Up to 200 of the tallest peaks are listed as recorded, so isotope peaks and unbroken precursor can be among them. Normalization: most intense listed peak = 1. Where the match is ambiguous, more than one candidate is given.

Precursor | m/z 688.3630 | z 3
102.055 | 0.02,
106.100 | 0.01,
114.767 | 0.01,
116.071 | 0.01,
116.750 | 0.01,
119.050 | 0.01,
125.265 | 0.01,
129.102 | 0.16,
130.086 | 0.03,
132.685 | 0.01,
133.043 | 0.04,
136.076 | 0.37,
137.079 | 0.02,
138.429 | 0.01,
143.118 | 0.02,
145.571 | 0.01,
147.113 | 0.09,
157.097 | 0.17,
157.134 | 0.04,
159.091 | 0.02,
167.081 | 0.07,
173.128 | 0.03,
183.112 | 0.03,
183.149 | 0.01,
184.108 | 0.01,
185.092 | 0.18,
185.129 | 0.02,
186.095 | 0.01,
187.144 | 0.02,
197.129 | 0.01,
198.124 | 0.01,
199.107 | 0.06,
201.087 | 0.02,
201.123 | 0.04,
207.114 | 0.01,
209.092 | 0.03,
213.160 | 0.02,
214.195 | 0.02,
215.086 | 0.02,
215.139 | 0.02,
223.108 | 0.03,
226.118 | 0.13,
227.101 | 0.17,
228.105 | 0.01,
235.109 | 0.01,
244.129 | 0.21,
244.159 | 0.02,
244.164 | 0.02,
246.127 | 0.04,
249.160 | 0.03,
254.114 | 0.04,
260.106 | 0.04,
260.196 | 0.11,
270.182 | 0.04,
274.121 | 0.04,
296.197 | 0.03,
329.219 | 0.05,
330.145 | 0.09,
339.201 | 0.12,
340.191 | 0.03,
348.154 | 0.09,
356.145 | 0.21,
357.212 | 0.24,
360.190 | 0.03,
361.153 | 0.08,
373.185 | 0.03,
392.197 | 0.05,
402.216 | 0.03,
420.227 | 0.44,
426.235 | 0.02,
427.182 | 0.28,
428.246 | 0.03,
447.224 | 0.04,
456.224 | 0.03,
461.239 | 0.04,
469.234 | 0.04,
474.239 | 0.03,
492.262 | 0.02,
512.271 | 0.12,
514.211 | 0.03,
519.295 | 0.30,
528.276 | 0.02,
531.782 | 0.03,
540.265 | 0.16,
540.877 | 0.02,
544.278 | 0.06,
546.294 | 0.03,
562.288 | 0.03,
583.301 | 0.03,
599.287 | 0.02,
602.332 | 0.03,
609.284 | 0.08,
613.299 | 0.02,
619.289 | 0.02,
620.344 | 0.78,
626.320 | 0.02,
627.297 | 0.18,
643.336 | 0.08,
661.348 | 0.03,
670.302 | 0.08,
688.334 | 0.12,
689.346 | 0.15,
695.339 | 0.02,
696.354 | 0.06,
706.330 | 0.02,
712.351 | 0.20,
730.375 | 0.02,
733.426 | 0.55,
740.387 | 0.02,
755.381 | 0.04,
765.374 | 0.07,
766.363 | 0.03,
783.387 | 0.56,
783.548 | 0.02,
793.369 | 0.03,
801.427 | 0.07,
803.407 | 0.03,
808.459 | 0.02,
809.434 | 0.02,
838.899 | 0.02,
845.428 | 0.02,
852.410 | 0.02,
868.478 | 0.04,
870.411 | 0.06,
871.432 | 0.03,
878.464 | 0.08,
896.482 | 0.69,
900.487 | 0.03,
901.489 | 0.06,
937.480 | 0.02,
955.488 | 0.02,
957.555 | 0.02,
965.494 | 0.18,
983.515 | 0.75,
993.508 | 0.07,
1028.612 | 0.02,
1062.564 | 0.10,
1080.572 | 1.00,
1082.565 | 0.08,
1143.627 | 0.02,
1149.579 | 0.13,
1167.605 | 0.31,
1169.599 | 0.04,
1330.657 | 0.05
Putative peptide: DKIPEEALSPSYLTVC(cam)LK (0.99)
Mods: carbamidomethylation on C16; Molecular formula: C92H151N21O30S; Mass error: +0.7 ppm; Bonds covered: 10 of 17; Neutral mass: 2062.067 Da
Interpreted peaks: 102.055 (Imm-E); 129.102 (y1-H2O); 130.086 (y1-NH3); 133.043 (Imm-C(cam)); 136.076 (Imm-Y); 137.079 (Imm-Y isotope); 147.113 (y1); 157.097 (int SP-CO); 157.134 (int AL-CO); 167.081 (int SP-H2O); 173.128 (int LS-CO); 183.112 (int LS-H2O); 185.092 (int SP); 185.129 (int AL); 186.095 (int SP isotope); 187.144 (int LT-CO); 197.129 (int LT-H2O); 201.087 (int EA); 201.123 (int LS); 215.139 (int LT); 226.118 (b2-H2O); 227.101 (b2-NH3); 228.105 (b2-NH3 isotope); 244.129 (b2); 246.127 (int C(cam)L-CO); 260.106 (int VC(cam)); 260.196 (y2); 274.121 (int C(cam)L); 329.219 (a3); 330.145 (int PSY-H2O); 339.201 (b3-H2O); 348.154 (int PSY); 356.145 (int PEE); 357.212 (b3); 361.153 (int TVC(cam)); 392.197 (b7^2+); 402.216 (y3-H2O); 420.227 (y3); 427.182 (int PEEA); 461.239 (int PSYL); 474.239 (int LTVC(cam)); 519.295 (y4); 531.782 (b10-H2O^2+); 540.265 (int PEEAL); 562.288 (int PSYLT); 602.332 (y5-H2O); 620.344 (y5); 627.297 (int PEEALS); 712.351 (b6); 733.426 (y6); 765.374 (b7-H2O); 766.363 (b7-NH3); 783.387 (b7); 845.428 (y15-NH3^2+); 878.464 (b8-H2O); 965.494 (b9-H2O); 1149.579 (b11-H2O); 1330.657 (b12)

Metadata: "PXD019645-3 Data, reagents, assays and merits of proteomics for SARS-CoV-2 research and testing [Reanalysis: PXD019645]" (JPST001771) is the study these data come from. Sample details: material: cells. Enzymatic digestion was performed using trypsin. Instrument used: Orbitrap Fusion Lumos.